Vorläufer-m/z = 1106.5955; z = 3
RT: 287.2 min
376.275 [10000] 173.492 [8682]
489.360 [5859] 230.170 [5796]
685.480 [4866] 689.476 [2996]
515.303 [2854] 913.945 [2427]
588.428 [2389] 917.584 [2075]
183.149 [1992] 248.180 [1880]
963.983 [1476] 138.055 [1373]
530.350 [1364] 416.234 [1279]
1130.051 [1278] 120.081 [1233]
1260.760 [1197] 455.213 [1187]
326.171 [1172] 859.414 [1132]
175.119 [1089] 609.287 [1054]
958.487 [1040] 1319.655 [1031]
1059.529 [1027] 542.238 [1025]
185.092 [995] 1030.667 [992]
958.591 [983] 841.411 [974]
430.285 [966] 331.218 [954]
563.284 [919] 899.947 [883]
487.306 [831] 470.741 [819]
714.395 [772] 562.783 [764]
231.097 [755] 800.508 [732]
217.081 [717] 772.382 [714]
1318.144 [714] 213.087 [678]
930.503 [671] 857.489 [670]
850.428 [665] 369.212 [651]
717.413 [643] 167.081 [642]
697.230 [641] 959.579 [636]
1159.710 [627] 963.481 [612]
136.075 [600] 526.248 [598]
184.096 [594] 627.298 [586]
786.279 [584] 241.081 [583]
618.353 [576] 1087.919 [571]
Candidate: [+229.1629]-GEVPC[+57.0215]SVTTASPLDEATLTELK[+100.0160]TVLK[+229.1629] - 90%
Modified residues: a TMT 6/10/11-plex tag on the N-terminus, carbamidomethylation on C5, succinylation on K22 and a TMT 6/10/11-plex tag on K26
Elemental formula: C139[13C]8H247N31[15N]2O50S
Precursor error: -2.5 ppm
Share of listed intensity explained: 47%
Backbone bonds with an ion: 14 of 25
Residues the ladder does not order: G1-E2, P4-C5, T9-L18
Annotation: 376.275: y1; 489.360: y2; 230.170: whole tag; 689.476: y4; 515.303: b3; 588.428: y3; 917.584: y5; 416.234: b2; 1260.760: y8; 455.213: internal PLDE; 326.171: internal EVP; 859.414: b6; 958.487: b7; 1059.529: b8; 1030.667: y6; 841.411: b6-H2O; 487.306: a3; 772.382: b5; 369.212: internal ASPL; 1159.710: y7; 526.248: internal PLDEA; 627.298: internal PLDEAT

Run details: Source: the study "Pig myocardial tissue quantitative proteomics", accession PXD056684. Species sampled: Sus scrofa domesticus. The sample: strain: Large White; material: myocardial tissue. Peptides were produced with trypsin as the protease. Instrument: Orbitrap Fusion, HCD.